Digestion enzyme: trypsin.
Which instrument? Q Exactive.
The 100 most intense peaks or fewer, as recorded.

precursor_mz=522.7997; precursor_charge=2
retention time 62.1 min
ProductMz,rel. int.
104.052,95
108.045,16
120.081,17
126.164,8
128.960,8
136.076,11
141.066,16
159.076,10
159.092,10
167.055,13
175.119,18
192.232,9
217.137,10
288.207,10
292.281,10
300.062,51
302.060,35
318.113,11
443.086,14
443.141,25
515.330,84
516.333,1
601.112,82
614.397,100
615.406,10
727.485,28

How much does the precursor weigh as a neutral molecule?
(m/z − 1.00728) × 2 = 1043.585 Da.

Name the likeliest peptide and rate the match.
1. ADMLVNLLR - confident

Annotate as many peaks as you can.
104.052 is immonium M | 159.076 is a2 | 175.119 is y1 | 288.207 is y2 | 318.113 is b3 | 515.330 is y4 | 516.333 is y4 iso1 | 614.397 is y5 | 615.406 is y5 iso1 | 727.485 is y6

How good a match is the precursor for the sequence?
Theoretical m/z = 522.7972, thus error = +4.9 ppm.